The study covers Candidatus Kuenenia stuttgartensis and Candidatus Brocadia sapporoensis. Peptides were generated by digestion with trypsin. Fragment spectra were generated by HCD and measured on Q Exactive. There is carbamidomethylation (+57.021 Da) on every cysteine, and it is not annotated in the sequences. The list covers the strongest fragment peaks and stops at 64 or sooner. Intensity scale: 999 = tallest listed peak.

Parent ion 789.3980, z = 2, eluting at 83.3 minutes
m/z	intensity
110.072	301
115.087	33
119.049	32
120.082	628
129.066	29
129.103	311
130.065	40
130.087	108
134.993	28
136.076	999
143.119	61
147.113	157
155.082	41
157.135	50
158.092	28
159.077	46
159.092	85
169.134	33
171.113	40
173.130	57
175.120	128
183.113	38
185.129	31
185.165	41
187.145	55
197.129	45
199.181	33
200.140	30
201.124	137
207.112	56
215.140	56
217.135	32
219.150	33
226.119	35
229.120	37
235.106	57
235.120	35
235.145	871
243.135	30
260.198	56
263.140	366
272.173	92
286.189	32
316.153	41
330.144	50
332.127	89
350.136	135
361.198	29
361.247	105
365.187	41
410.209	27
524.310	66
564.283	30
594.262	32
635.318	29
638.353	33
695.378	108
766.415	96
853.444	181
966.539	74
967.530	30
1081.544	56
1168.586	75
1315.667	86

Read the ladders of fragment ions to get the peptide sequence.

The neutral mass calculated from the precursor m/z 789.3980 and charge 2+ is 1576.781 Da.

Take water plus a proton (19.018) as the start and read the y series from the C-terminus:
y1 147.113: +128.095 = K
y2 260.198: +113.085 = L/I
y3 361.247: +101.049 = T
y4 524.310: +163.063 = Y
y5 638.353: +114.043 = N
y6 695.378: +57.025 = G
y7 766.415: +71.037 = A
y8 853.444: +87.029 = S
y9 966.539: +113.095 = L/I
y11 1168.586: +202.047 = a gap (could be D + S, in either order)
y12 1315.667: +147.081 = F
Spacing between the final y ion and MH+: 262.12 = a gap (could be V + Y, in either order)

b ladder, read from the N-terminal end, beginning with a proton (1.007):
b2 263.140: +262.133 = a gap (could be V + Y, in either order)
b3 410.209: +147.069 = F

Putting the steps together: [262.133]F[202.047]LSAGNYTLK. This is not a full sequence. Mass does not tell L from I, so L stands for either.

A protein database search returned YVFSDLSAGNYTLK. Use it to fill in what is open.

YV weighs 262.132, for the gap of 262.133.
SD weighs 202.059, for the gap of 202.047.
Calculated mass 1576.777 Da; observed 1576.781 Da.

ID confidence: near certain
Ions assigned:
* 147.113 = y1
* 260.198 = y2
* 361.247 = y3
* 524.310 = y4
* 638.353 = y5
* 695.378 = y6
* 766.415 = y7
* 853.444 = y8
* 966.539 = y9
* 1168.586 = y11
* 1315.667 = y12
* 263.140 = b2
* 410.209 = b3
* 129.103 = y1-H2O
* 130.087 = y1-NH3
* 594.262 = b5-H2O
* 235.145 = a2
* 129.066 = AG internal
* 159.077 = SA internal
* 173.130 = LS-CO internal
* 183.113 = LS-H2O internal
* 187.145 = TL-CO internal
* 197.129 = TL-H2O internal
* 201.124 = LS internal
* 215.140 = TL internal
* 229.120 = DL internal
* 316.153 = SDL internal
* 330.144 = SAGN internal
* 332.127 = FSD-H2O internal
* 350.136 = FSD internal
* 120.082 = imm. F
* 136.076 = imm. Y